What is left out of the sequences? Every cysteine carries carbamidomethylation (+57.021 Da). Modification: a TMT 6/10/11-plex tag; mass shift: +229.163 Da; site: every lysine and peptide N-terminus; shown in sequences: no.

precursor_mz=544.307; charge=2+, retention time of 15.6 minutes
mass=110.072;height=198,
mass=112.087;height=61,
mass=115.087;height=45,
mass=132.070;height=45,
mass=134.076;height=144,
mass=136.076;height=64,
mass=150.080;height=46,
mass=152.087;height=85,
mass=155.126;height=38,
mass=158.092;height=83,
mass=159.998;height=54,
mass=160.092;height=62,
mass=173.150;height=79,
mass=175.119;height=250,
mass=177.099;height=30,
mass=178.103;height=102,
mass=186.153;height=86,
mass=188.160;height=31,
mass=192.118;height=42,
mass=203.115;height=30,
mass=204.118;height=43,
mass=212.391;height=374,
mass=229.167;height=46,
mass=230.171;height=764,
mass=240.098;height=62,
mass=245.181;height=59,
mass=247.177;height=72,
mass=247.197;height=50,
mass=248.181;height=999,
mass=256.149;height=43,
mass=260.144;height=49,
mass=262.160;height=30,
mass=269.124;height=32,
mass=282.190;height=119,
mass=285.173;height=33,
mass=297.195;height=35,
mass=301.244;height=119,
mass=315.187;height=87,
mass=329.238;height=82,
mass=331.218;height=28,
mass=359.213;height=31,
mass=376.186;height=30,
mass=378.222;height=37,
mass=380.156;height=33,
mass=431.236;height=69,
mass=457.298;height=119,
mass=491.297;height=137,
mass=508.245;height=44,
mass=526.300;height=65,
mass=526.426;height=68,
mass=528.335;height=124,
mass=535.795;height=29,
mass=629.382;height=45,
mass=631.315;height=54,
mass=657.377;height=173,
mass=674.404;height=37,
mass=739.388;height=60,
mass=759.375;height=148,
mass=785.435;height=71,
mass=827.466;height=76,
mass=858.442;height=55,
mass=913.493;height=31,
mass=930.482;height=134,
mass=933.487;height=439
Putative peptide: VQAEQQR
Reliability: 0.99
Modifications: only the fixed ones
Elemental formula: C42[13C]4H79N14[15N]O15
Calculated monoisotopic mass: 1086.5985 Da
Intensity explained: 33%
Backbone bonds with an ion: 6 of 6
Measured neutral mass: 1086.599 Da
Order not fixed by the main ion series: none
Fragment matches: 175.119 is y1, 431.236 is y3, 631.315 is y5, 759.375 is y6, 329.238 is b1, 457.298 is b2, 528.335 is b3, 657.377 is b4, 785.435 is b5, 913.493 is b6, 158.092 is y1-NH3, 301.244 is a1, 629.382 is a4, 535.795 is parent-NH3 2+, 112.087 is Imm-R-NH3, 230.171 is cleaved tag

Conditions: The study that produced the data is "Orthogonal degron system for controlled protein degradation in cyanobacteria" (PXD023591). Species: Synechococcus elongatus PCC 7942 = FACHB-805. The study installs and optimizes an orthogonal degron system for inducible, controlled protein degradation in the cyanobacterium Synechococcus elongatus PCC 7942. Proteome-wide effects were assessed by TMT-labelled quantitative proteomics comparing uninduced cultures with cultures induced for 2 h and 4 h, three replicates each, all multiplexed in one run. The sample: strain: PCC 7942; method: TMT labelling, nanoLC-MS/MS Q Exactive HF-X, HCD DDA; mixed conditions: uninduced, 2 h induced, 4 h induced degron system (3 replicates each). The digestion used trypsin.